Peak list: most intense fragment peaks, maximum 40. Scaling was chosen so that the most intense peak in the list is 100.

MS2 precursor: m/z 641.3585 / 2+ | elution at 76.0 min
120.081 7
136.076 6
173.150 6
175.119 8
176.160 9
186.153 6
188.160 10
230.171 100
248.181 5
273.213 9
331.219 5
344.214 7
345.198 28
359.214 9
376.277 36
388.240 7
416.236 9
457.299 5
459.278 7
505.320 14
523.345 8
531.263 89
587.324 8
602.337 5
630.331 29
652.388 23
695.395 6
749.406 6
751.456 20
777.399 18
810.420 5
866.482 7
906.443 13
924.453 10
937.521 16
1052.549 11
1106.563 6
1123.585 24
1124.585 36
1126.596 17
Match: (+229.16)-DADVFEK(+229.16)
Certainty: 99%
Other candidates: n/a
Modifications: a TMT 6/10/11-plex tag on the N-terminus and a TMT 6/10/11-plex tag on K7
Molecular formula: C52[13C]8H94N10[15N]2O18
Calculated monoisotopic mass: 1280.7018 Da
Explained intensity: 66%
Bond coverage: 6 of 6
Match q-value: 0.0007
Protein match: Protein disulfide-isomerase (PDI1, P17967)
Protein positions: 225-231
Residues whose order the peaks leave open: none
Labelled peaks: 376.277 is y1+, 505.320 is y2+, 652.388 is y3+, 751.456 is y4+, 866.482 is y5+, 937.521 is y6+, 345.198 is b1+, 416.236 is b2+, 531.263 is b3+, 630.331 is b4+, 777.399 is b5+, 906.443 is b6+, 388.240 is a2+, 602.337 is a4+, 749.406 is a5+, 120.081 is F immonium, 230.171 is tag ion

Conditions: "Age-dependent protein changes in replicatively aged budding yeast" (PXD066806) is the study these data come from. The sample was taken from Saccharomyces cerevisiae. The study asks which nuclear proteins change in abundance in the earliest stages of replicative aging in budding yeast. Nuclei from young daughter cells (about 0-2 generations) and moderately aged mother cells (about 6-7 generations) from mini-chemostat aging devices were compared by TMT proteomics, with 5 biological replicates per group multiplexed together. Experimental condition: strain: BY4743 (diploid); material: isolated nuclei. The peptides come from proteins digested with trypsin. These spectra were measured on Q Exactive.